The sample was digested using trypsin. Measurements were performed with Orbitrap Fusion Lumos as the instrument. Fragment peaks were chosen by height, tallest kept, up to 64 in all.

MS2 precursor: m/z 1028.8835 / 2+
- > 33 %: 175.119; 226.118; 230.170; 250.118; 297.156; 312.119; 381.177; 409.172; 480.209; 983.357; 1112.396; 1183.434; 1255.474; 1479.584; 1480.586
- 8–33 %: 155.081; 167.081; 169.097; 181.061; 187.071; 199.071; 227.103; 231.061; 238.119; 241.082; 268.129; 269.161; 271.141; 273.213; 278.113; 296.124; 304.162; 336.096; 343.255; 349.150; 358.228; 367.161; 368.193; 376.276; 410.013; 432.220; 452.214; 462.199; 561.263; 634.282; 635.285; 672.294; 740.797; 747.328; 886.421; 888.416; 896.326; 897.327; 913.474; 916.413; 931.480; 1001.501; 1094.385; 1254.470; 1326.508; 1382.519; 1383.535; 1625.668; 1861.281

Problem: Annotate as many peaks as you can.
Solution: 175.119 is y1, 226.118 is int APG, 271.141 is int GAAA, 297.156 is int APGA, 304.162 is y2, 312.119 is b3-H3PO4, 336.096 is int S(ph)PA, 368.193 is int PGAAA, 409.172 is b4-H3PO4, 432.220 is y3, 480.209 is b5-H3PO4, 561.263 is y4, 634.282 is b7-H3PO4, 672.294 is y5-H2O, 747.328 is y6, 896.326 is y7, 983.357 is y8, 1094.385 is y9-H2O, 1112.396 is y9, 1183.434 is y10, 1254.470 is y11, 1382.519 is y13, 1479.584 is y14

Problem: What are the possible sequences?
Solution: (ac)-AES(ph)PAPGAAAESC(mmts)GEEQER 99%

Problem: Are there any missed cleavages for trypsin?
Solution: No.